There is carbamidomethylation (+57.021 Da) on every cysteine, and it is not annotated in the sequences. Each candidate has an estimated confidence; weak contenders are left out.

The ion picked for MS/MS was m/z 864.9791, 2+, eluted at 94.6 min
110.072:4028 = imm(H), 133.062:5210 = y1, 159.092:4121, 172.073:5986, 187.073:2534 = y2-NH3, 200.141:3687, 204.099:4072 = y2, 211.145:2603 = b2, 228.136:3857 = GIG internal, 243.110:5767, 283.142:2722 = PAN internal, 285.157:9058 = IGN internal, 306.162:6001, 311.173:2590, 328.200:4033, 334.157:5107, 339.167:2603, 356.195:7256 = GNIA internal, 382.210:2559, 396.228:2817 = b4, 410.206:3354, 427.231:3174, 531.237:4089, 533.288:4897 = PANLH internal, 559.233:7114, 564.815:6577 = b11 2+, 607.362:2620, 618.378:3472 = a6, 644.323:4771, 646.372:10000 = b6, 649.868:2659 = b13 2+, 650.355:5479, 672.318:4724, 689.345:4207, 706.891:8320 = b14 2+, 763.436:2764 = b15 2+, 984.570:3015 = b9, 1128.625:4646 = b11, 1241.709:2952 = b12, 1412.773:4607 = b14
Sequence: LPANLHPLQSGIGNIAN (0.99)
Elemental formula: C76H125N23O23 | Calculated mass: 1727.9319 Da | Precursor error: +6.8 ppm | Intensity explained: 54% | Cleavages seen: 10 of 16 | Protein's organism: Candida albicans | Termini: one end was not made by the enzyme | Stretches of unproven order: L1-P2, A3-N4, L5-H6, P7-Q9, S10-G11

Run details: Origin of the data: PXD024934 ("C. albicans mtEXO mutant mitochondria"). Source species: Candida albicans. Experimental condition: material: isolated mitochondria; extract: FASP trypsin digest. The sample was digested using trypsin. Data were collected with HCD fragmentation on LTQ Orbitrap Elite.